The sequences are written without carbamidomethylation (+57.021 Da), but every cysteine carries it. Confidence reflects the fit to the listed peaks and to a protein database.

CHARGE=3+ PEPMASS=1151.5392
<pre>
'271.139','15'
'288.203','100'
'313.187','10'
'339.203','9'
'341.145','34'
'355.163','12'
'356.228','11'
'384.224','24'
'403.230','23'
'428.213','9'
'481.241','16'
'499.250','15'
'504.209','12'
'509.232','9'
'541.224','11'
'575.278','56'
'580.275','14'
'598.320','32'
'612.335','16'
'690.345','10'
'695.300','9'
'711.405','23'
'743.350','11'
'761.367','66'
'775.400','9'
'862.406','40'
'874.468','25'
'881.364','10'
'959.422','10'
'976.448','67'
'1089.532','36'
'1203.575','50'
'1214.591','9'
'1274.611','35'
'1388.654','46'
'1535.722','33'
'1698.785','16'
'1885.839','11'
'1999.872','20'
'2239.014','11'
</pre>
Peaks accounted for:
m/z 288.203: y2
m/z 403.230: y3
m/z 575.278: y5
m/z 862.406: y7
m/z 976.448: y8
m/z 1089.532: y9
m/z 1203.575: y10
m/z 1274.611: y11
m/z 1388.654: y12
m/z 1535.722: y13
m/z 1698.785: y14
m/z 1999.872: y17
m/z 2239.014: y20
m/z 313.187: b4
m/z 384.224: b5
m/z 612.335: b7
m/z 711.405: b8
m/z 874.468: b9
m/z 743.350: y6-H2O
m/z 959.422: y8-NH3
m/z 356.228: a5
m/z 271.139: int(AGAA)
m/z 341.145: int(PNE)
m/z 355.163: int(PAAN[Deamidated])
m/z 504.209: int(YPNE)
m/z 509.232: int(PNEPA)
m/z 541.224: int(PAAN[Deamidated]GE)
m/z 580.275: int(PNEPAA)
Best candidate: IAGAALDVYPNEPAAN[Deamidated]GEYFNANLNTWGDDIR
P(correct): 80%
Measured neutral mass: 3451.596 Da

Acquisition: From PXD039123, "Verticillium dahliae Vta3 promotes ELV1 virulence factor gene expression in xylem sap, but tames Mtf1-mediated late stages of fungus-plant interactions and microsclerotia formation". Species sampled: Verticillium dahliae JR2. Recorded for this sample: strain: JR2; material: mycelium; medium: potato dextrose medium; time: 5 days growth; extract: GFP-Trap pull-down eluate. Digestion was done with trypsin. Analysis was carried out on Q Exactive HF. Peaks come from MaxQuant's processed lists, in which most multiply charged fragments are given as 1+.